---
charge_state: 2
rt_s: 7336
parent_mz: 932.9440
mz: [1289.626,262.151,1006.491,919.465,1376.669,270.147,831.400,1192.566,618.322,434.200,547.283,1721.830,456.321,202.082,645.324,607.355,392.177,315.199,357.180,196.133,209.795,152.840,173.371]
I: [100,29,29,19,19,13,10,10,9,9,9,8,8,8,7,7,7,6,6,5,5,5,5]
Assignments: y(2) +SR at 262.15, y(4) +GN[+0.9840] at 434.20, y(5) +L at 547.28, y(6) +A at 618.32, y(9) +GLM at 919.47, y(10) +S at 1006.49, y(11) +W at 1192.57, y(12) +P at 1289.63, y(12)²⁺ at 645.32, y(13) +S at 1376.67, b(3)-H2O at 270.15, internal NS at 202.08
Ranking:
  SSLNSSPWSGLMALGN[+0.9840]SR	confident, 99%
Precursor error: -2.7 ppm
Explained intensity: 78%
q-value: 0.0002
Protein: Dolichyl-diphosphooligosaccharide--protein glycosyltransferase subunit STT3B (STT3B, Q8TCJ2)
Observed mass: 1863.873 Da

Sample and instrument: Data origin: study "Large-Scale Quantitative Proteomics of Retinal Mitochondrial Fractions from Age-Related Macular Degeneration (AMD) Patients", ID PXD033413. Origin (species): Homo sapiens. Experimental condition: material: retinal pigment epithelium, organelle-enriched fraction; clinical group: early AMD (Minnesota Grading System stage 2). The protease here was trypsin. For these measurements the instrument was Orbitrap Fusion Lumos.